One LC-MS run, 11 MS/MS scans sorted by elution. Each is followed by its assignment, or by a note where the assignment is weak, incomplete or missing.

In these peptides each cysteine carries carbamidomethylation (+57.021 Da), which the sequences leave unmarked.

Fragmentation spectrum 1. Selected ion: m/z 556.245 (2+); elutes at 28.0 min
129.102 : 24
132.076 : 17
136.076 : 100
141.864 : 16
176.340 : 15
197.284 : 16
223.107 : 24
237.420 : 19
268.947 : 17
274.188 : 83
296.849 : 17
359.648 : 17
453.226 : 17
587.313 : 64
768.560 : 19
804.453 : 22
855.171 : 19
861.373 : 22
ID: YSNCPTDVR
ID confidence: 90%
Could also be: n/a
Calculated mass: 1110.4764 Da
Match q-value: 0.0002
Peak annotations:
- imm(Y), 136.076
- a2, 223.107
- y2, 274.188
- y5, 587.313
- y7, 861.373

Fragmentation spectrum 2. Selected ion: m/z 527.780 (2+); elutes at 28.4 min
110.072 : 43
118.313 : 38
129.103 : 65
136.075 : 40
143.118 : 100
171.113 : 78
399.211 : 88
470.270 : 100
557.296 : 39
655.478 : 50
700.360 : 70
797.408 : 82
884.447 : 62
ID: AVSPTEPTPR
ID confidence: 90%
Could also be: n/a
Calculated mass: 1053.5455 Da
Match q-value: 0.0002
Peak annotations:
- a2, 143.118
- b2, 171.113
- y7^2+, 399.211
- y4, 470.270
- y6, 700.360
- y7, 797.408
- y8, 884.447

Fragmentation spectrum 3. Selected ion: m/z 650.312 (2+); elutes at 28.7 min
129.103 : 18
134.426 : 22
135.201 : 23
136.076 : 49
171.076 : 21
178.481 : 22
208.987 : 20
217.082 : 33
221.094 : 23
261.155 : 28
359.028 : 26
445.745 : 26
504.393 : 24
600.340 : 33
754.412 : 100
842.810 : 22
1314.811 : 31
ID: TDTNNPGPEINK
ID confidence: 90%
Could also be: n/a
Calculated mass: 1298.6103 Da
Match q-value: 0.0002
Peak annotations:
- y1-18, 129.103
- b2, 217.082
- y2, 261.155
- y5, 600.340
- y7, 754.412

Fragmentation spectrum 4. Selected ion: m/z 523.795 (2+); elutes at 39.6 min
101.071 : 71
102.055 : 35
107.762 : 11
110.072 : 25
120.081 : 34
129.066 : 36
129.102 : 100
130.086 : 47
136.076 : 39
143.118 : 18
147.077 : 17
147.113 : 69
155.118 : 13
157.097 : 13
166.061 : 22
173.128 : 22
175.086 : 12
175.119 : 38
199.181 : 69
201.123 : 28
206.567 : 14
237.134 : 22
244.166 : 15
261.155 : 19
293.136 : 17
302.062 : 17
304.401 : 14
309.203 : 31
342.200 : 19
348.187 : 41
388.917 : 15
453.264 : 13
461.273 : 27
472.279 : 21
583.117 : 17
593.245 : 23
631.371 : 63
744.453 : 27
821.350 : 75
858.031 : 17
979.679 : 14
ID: SSQLGIISNK
ID confidence: 95%
Could also be: n/a
Calculated mass: 1045.5768 Da
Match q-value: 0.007
Peak annotations:
- imm(Q), 101.071
- y1-18, 129.102
- y1-17, 130.086
- a2, 147.077
- y1, 147.113
- y2, 261.155
- y3, 348.187
- y4, 461.273
- y6, 631.371
- y7, 744.453

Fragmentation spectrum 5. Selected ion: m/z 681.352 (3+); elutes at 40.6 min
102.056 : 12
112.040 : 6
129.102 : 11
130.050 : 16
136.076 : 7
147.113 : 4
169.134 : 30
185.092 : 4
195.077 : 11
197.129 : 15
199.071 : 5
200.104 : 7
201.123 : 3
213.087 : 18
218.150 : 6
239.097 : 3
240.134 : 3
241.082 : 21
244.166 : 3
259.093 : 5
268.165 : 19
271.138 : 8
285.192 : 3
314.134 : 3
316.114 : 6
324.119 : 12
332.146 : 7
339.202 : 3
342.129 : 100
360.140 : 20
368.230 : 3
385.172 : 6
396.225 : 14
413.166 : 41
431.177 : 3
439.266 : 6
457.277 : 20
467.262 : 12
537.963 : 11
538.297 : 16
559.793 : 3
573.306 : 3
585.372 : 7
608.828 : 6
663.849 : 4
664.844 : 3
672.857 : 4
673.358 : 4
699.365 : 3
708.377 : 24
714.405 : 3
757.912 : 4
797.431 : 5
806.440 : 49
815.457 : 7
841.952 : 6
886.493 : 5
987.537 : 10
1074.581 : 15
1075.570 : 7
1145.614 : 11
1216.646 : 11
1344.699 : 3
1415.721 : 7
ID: [+42.0106]-SETAPVAQAASTATEKPAAAK
ID confidence: 99%
Could also be: n/a
Calculated mass: 2041.0328 Da
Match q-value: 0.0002
Peak annotations:
- a1, 102.056
- y1-18, 129.102
- b1, 130.050
- y1, 147.113
- PV-28 internal, 169.134
- PV internal, 197.129
- AQ internal, 200.104
- y2-17, 201.123
- y2, 218.150
- PAA internal, 240.134
- b2-18, 241.082
- b2, 259.093
- APV internal, 268.165
- AQA internal, 271.138
- a3, 332.146
- APVA internal, 339.202
- b3-18, 342.129
- b3, 360.140
- KPAA internal, 368.230
- PVAQ internal, 396.225
- b4-18, 413.166
- b4, 431.177
- y5, 457.277
- PVAQA internal, 467.262
- PVAQAA internal, 538.297
- y12^2+, 573.306
- y6, 585.372
- y13^2+, 608.828
- y14-18^2+, 663.849
- y14^2+, 672.857
- y14^2+ iso1, 673.358
- y15-18^2+, 699.365
- y15^2+, 708.377
- y7, 714.405
- y16^2+, 757.912
- y17-18^2+, 797.431
- y17^2+, 806.440
- y8, 815.457
- y18^2+, 841.952
- y9, 886.493
- y10, 987.537
- y11, 1074.581
- y12, 1145.614
- y13, 1216.646
- y14, 1344.699
- y15, 1415.721

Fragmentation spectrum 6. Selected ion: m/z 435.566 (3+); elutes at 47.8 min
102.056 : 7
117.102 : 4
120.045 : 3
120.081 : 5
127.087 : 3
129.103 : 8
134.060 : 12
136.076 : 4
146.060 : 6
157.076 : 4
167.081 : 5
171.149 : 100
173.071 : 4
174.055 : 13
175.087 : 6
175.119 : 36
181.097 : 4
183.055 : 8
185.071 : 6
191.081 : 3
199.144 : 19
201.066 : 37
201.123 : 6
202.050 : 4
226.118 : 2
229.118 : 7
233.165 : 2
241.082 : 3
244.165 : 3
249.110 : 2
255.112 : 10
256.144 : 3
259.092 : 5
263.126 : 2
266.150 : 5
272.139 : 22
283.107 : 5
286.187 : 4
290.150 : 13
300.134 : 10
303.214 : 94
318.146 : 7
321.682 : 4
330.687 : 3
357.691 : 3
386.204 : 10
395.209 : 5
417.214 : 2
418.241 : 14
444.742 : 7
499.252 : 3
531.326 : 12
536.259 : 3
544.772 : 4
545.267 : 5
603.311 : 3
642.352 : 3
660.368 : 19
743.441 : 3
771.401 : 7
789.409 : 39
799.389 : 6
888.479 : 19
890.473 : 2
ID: VVDTIDQLVM[+15.9949]R
ID confidence: 95%
Could also be: n/a
Calculated mass: 1303.6806 Da
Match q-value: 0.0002
Peak annotations:
- a2, 171.149
- y1, 175.119
- b2, 199.144
- y9-18^2+, 544.772
- y9-17^2+, 545.267
- y10^2+, 603.311
- b7, 771.401
- y7, 890.473

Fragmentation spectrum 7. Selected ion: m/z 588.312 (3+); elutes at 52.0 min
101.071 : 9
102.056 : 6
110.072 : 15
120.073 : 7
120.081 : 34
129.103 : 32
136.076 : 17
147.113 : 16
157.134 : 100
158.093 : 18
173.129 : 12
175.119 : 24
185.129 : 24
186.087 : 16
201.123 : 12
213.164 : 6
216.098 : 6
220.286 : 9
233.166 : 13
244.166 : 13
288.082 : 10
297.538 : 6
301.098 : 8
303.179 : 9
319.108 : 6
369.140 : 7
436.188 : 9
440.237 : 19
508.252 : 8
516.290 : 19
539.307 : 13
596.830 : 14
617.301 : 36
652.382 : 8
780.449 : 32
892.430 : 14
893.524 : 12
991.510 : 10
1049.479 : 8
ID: ALDDGVGNQLGALVHQR
ID confidence: 99%
Could also be: n/a
Calculated mass: 1761.9122 Da
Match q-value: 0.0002
Peak annotations:
- imm(Q), 101.071
- imm(H), 110.072
- a2, 157.134
- y1-17, 158.093
- y1, 175.119
- b2, 185.129
- DDG internal, 288.082
- y2, 303.179
- y3, 440.237
- y4, 539.307
- y11^2+, 596.830
- y5, 652.382
- y7, 780.449
- y8, 893.524

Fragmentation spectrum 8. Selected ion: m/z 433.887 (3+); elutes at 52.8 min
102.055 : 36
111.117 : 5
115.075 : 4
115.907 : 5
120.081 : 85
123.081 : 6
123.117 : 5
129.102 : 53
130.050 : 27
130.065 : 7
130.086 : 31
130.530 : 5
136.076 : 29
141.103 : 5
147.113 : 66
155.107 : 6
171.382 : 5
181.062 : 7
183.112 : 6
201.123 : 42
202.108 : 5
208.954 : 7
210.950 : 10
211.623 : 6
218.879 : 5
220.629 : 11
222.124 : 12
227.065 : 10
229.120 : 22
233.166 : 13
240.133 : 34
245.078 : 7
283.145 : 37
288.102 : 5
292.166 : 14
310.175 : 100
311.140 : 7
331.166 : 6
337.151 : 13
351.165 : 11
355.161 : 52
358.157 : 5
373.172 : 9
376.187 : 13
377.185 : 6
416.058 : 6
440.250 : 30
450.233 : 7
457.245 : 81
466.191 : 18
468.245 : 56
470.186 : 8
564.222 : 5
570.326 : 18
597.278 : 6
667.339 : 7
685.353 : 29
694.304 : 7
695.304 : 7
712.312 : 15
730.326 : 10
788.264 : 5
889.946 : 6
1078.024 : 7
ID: EKDLEDLFYK
ID confidence: 99%
Could also be: n/a
Calculated mass: 1298.6394 Da
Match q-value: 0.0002
Peak annotations:
- a1, 102.055
- imm(F), 120.081
- y1-18, 129.102
- y1-17, 130.086
- imm(Y), 136.076
- y1, 147.113
- DL-28 internal, 201.123
- ED-18 internal, 227.065
- DL internal, 229.120
- b2-18, 240.133
- ED internal, 245.078
- FY-28 internal, 283.145
- y2-18, 292.166
- y2, 310.175
- FY internal, 311.140
- b3-18, 355.161
- b3, 373.172
- DLF internal, 376.187
- y3, 457.245
- b4-18, 468.245
- y4, 570.326
- y5-18, 667.339
- y5, 685.353
- b6-18, 712.312
- b6, 730.326

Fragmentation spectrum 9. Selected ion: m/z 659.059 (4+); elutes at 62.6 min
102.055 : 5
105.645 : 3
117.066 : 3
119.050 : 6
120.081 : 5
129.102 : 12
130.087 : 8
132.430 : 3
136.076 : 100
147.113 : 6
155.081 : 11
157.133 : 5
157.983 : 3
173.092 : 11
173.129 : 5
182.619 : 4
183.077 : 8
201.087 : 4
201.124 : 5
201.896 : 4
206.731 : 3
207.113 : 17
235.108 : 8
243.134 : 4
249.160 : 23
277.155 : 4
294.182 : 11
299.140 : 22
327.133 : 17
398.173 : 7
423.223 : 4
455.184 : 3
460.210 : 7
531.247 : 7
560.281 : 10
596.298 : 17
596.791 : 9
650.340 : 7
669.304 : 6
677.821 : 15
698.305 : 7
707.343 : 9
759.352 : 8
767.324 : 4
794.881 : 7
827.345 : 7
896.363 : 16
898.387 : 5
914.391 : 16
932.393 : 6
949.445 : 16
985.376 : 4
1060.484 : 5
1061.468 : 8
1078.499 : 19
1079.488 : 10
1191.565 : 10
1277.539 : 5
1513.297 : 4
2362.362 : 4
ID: EAGSQKDESLAYYIENQFHEFK
ID confidence: 99%
Could also be: n/a
Calculated mass: 2632.2082 Da
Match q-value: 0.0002
Peak annotations:
- a1, 102.055
- imm(F), 120.081
- y1-18, 129.102
- y1-17, 130.087
- imm(Y), 136.076
- y1, 147.113
- a2, 173.092
- SL-28 internal, 173.129
- b2-18, 183.077
- b2, 201.087
- SL internal, 201.124
- AY-28 internal, 207.113
- AY internal, 235.108
- IE internal, 243.134
- y2-17, 277.155
- y2, 294.182
- b4-18, 327.133
- AYY internal, 398.173
- y3, 423.223
- b5-18, 455.184
- y8-17^2+, 531.247
- y4, 560.281
- y9^2+, 596.298
- y10-17^2+, 669.304
- y10^2+, 677.821
- b7-18, 698.305
- y5, 707.343
- y11^2+, 759.352
- y12^2+, 794.881
- b8-18, 827.345
- b9-18, 914.391
- b9, 932.393
- y7, 949.445
- y8-18, 1060.484
- y8-17, 1061.468
- y8, 1078.499
- y9, 1191.565

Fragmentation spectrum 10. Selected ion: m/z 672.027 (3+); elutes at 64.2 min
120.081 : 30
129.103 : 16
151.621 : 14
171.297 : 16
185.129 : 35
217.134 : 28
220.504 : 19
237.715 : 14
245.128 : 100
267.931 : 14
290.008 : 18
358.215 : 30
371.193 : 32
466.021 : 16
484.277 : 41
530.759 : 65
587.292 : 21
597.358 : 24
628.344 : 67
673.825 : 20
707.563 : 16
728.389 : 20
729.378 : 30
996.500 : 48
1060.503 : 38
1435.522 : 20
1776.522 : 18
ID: LAADLLPFIPSM[+15.9949]TPGEVAR
ID confidence: 90%
Could also be: n/a
Calculated mass: 2013.0605 Da
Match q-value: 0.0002
Peak annotations:
- imm(F), 120.081
- b2, 185.129
- PF-28 internal, 217.134
- PF internal, 245.128
- LPF internal, 358.215
- b4, 371.193
- b5, 484.277
- y10^2+, 530.759
- y11^2+, 587.292
- b6, 597.358
- y6, 628.344
- y7, 729.378
- y10, 1060.503

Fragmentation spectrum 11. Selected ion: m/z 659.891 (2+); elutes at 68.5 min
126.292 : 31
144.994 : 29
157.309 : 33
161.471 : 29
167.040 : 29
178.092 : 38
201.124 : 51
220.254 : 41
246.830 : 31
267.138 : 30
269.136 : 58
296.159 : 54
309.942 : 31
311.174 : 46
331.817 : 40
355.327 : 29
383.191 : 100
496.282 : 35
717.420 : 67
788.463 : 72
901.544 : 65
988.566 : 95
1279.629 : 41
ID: unassigned

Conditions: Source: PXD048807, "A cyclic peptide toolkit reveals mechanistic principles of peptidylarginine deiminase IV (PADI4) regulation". This sample is of Mus musculus origin. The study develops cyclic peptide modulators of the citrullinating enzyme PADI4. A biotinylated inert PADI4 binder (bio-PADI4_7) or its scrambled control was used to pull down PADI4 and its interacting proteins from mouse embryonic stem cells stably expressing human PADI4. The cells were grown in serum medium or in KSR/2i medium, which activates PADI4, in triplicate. Conditions of this sample: strain: E14 mouse embryonic stem cells; material: cell lysate; genotype: stable expression of human PADI4; extract: cyclic peptide pull-down. Proteolytic enzyme: trypsin. Spectra from Q Exactive, fragmentation method HCD.